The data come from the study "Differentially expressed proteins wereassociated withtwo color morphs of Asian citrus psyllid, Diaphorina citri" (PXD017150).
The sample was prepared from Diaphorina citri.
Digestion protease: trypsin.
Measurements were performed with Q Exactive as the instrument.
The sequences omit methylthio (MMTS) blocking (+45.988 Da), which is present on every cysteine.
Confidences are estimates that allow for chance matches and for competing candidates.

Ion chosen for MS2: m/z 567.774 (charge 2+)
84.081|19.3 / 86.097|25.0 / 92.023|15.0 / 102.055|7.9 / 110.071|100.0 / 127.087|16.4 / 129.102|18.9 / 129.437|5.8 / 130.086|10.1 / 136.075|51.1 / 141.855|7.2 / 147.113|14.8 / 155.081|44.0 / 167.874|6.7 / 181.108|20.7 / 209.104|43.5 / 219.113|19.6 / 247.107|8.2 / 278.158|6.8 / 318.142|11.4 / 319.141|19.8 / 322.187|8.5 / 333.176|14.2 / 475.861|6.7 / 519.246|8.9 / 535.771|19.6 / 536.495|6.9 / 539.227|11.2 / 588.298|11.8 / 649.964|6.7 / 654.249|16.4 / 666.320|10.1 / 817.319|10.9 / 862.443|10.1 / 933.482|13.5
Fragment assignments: 147.113 = y1, 333.176 = y3, 519.246 = y4, 666.320 = y5, 209.104 = b2, 322.187 = b3, 129.102 = y1-18, 130.086 = y1-17, 862.443 = y7-64, 933.482 = y8-64, 181.108 = a2, 535.771 = prec-64(2+), 84.081 = K-17 immonium, 86.097 = L/I immonium, 102.055 = E immonium, 110.071 = H immonium
Possible peptides:
* HALM[+15.9949]FWGEK, 99%
Calculated monoisotopic mass: 1133.5328 Da
Cleavages seen: 6 of 8
Protein match: Myosin regulatory light chain 2 (LOC103515034, A0A3Q0J580)
Location: 85-93
Protein's organism: Diaphorina citri
Order not fixed by the main ion series: H1-A2, G7-E8